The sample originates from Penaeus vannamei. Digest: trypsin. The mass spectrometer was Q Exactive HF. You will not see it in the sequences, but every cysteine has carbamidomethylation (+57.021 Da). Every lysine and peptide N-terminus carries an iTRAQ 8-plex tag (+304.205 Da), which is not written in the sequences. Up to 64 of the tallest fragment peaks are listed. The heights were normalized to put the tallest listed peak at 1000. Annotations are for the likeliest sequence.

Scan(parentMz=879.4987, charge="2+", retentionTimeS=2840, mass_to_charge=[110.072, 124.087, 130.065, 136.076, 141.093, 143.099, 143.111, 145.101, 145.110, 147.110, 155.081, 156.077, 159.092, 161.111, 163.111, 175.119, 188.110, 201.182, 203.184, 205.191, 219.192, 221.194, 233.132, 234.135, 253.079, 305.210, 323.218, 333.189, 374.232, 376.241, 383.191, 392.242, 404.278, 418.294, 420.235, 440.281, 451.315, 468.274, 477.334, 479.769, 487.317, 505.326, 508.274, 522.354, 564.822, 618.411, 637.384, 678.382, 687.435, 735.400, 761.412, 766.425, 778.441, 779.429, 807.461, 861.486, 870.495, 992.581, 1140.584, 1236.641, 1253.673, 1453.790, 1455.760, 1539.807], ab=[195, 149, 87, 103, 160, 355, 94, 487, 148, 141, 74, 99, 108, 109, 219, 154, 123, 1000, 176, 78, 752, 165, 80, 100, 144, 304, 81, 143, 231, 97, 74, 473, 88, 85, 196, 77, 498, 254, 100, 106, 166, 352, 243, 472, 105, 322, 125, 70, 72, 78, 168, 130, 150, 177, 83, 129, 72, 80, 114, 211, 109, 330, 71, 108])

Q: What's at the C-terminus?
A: K, that is, lysine.

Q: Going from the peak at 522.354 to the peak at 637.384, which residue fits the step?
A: Here the gap is 115.030, a match for aspartate (D) with its residue mass of 115.027.

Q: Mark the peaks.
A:
- y1 +K, 451.315
- y2 +A, 522.354
- y3 +D, 637.384
- y4 +E, 766.425
- y7 +CTI, 1140.584
- y8 +L, 1253.673
- b1 +S, 392.242
- b2 +I, 505.326
- b3 +L, 618.411
- b4 +C, 778.441
- b6 +TI, 992.581
- b8 +ED, 1236.641
- b2-H2O, 487.317
- b5-H2O, 861.486
- a2, 477.334
- parent-H2O²⁺, 870.495
- intact tag, 305.210

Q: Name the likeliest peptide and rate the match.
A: SILCTIEDAK [99%]

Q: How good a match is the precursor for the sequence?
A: The mass error is -1.5 ppm, as the calculated m/z is 879.5000.

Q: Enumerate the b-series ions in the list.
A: b1, b2, b3, b4, b6 and b8.

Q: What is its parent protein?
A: Elongation factor 1-beta (C7M84_016369, A0A3R7Q0U5), residues 182 to 191.

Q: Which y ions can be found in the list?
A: y1, y2, y3, y4, y7 and y8.